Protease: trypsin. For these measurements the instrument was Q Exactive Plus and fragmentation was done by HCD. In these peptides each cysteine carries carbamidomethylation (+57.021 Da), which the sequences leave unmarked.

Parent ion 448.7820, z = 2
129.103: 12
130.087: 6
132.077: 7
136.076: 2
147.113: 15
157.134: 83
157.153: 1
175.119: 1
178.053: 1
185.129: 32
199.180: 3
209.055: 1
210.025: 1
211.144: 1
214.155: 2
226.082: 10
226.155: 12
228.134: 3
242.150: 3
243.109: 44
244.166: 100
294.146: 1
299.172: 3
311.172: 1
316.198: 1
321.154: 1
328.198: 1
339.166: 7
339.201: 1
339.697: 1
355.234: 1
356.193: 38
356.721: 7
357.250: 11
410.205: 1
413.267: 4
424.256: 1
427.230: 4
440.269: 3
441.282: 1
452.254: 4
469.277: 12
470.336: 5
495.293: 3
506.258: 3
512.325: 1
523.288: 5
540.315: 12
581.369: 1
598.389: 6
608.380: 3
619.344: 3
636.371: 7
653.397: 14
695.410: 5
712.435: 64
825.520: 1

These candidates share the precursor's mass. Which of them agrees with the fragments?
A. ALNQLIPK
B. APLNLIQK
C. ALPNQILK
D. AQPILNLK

Answer: A, ALNQLIPK.

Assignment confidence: very strong
Labelled peaks:
y1 +K	147.113
y2 +P	244.166
y3 +I	357.250
y4 +L	470.336
y5 +Q	598.389
y6 +N	712.435
y6++	356.721
y7 +L	825.520
y7++	413.267
b2 +AL	185.129
b3 +N	299.172
b4 +Q	427.230
b5 +L	540.315
b6 +I	653.397
y1-H2O	129.103
y1-NH3	130.087
y2-H2O	226.155
y5-NH3	581.369
y6-NH3	695.410
b4-NH3	410.205
b5-NH3	523.288
b6-NH3	636.371
a2	157.134
precursor-NH3++	440.269
int. IP	211.144
int. QL-CO	214.155
int. LN	228.134
int. QL	242.150
int. NQ	243.109
int. QLI	355.234
int. LNQ	356.193
int. LNQL	469.277